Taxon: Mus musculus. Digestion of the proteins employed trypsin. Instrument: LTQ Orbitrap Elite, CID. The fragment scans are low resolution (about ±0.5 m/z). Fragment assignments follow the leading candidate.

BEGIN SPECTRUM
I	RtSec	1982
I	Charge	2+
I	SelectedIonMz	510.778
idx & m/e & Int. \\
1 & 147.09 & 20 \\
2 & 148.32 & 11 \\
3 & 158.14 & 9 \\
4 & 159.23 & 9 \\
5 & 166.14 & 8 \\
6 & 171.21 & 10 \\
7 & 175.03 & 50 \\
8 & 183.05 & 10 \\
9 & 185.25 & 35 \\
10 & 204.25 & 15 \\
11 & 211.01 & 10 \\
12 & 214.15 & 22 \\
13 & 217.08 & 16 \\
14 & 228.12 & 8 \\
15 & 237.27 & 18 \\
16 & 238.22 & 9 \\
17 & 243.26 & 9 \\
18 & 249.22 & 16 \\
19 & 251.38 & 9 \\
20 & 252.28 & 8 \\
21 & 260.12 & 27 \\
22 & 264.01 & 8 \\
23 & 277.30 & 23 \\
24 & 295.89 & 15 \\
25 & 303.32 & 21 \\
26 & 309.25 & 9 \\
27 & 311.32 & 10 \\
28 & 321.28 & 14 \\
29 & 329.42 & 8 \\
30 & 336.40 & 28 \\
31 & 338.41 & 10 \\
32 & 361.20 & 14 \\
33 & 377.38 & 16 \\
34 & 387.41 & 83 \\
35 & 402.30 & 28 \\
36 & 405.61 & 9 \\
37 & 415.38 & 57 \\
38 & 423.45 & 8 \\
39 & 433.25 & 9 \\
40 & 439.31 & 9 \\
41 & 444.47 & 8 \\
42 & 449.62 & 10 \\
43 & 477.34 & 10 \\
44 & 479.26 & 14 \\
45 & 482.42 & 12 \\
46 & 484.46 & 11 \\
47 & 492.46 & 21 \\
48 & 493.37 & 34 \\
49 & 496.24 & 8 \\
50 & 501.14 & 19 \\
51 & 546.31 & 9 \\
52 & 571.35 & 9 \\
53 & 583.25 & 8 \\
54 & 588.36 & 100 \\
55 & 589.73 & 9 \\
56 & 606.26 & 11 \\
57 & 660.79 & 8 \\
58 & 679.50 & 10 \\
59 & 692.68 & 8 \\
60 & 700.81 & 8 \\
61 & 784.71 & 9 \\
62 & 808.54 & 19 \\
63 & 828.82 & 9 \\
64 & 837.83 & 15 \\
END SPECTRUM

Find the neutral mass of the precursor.
Result 1019.541 Da; calc: (m/z − 1.00728) × 2.

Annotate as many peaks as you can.
y1 +R at 175.03, y2 +Q at 303.32, y3 +V at 402.30, y4^2 +V at 251.38, y5 +S at 588.36, b2 +EF at 277.30, b4 +GV at 433.25, y1-NH3 at 158.14, b4-H2O at 415.38, a2 at 249.22

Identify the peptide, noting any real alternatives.
* EFGVSVVQR (confidence 99%)

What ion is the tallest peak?
For m/z 588.36, the assignment is y5: the last 5 residues (SVVQR), charge 1+.